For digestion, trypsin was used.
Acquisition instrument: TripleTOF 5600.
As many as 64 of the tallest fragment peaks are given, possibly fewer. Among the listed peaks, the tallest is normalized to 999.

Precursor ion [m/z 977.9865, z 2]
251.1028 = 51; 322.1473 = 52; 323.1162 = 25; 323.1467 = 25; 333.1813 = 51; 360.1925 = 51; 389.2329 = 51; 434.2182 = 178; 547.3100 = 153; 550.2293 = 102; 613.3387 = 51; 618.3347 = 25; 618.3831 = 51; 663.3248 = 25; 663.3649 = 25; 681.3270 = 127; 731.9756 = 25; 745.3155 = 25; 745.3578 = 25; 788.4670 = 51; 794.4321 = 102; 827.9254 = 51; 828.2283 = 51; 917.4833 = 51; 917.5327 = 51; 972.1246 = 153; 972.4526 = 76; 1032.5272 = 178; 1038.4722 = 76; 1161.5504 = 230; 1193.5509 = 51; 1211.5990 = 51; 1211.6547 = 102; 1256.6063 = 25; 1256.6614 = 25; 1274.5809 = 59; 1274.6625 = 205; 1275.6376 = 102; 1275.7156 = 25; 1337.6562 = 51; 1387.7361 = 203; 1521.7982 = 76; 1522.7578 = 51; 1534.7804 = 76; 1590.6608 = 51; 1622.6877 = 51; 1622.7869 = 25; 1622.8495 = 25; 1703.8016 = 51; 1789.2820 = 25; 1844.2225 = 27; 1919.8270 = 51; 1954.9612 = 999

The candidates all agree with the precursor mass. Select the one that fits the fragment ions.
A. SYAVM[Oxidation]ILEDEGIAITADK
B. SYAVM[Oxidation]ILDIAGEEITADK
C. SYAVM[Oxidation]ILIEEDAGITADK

A fits best. Compare the matched b and y ions: 15 for A, 10 for B and 10 for C.

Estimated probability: 99%
Ions assigned: y3 (333.18); y4 (434.22); y5 (547.31); y6 (618.33); y8 (788.47); y9 (917.48); y10 (1032.53); y11 (1161.55); y12 (1274.66); y13 (1387.74); y14 (1534.78); b2 (251.10); b6 (681.33); b9 (1038.47); b15 (1622.79); y12-H2O (1256.66); b5-H2O (550.23); b6-H2O (663.32); prec (1954.96); VM[Oxidation]I internal (360.19)